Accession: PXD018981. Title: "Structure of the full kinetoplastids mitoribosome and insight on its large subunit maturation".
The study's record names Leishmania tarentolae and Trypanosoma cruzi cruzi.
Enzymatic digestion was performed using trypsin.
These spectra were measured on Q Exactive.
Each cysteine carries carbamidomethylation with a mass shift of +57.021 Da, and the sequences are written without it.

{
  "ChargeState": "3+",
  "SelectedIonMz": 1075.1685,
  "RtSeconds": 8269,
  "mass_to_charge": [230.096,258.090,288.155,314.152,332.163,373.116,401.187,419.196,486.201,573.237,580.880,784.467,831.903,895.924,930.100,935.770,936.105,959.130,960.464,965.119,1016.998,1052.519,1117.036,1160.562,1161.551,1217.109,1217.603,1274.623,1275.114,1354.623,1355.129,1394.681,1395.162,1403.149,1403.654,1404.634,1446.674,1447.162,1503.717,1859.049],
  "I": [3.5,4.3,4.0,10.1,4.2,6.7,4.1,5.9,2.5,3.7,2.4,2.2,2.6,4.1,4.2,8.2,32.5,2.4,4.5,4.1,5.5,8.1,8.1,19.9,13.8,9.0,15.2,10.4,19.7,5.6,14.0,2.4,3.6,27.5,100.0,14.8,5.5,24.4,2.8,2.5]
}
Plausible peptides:
1. MSLSPCDLSEALEQAQEREMNLVQMGTR [90%]
Modifications: only the fixed ones
Elemental formula: C130H219N39O48S4
Error: +1.8 ppm
Matched intensity: 50%
Precursor neutral mass: 3222.484 Da
Labelled peaks:
| m/z | ion |
|---|---|
| 288.155 | SLS internal |
| 314.152 | b3-H2O |
| 332.163 | b3 |
| 373.116 | PCD internal |
| 401.187 | b4-H2O |
| 419.196 | b4 |
| 486.201 | PCDL internal |
| 573.237 | PCDLS internal |
| 831.903 | y14++ |
| 895.924 | y15++ |
| 960.464 | y16++ |
| 1016.998 | y17++ |
| 1052.519 | y18++ |
| 1117.036 | y19++ |
| 1160.562 | y20++ |
| 1161.551 | y10-NH3 |
| 1217.109 | y21++ |
| 1217.603 | y21++ M+1 |
| 1274.623 | y22++ |
| 1275.114 | y22++ M+1 |
| 1354.623 | y23++ |
| 1355.129 | y23++ M+1 |
| 1403.149 | y24++ |
| 1446.674 | y25++ |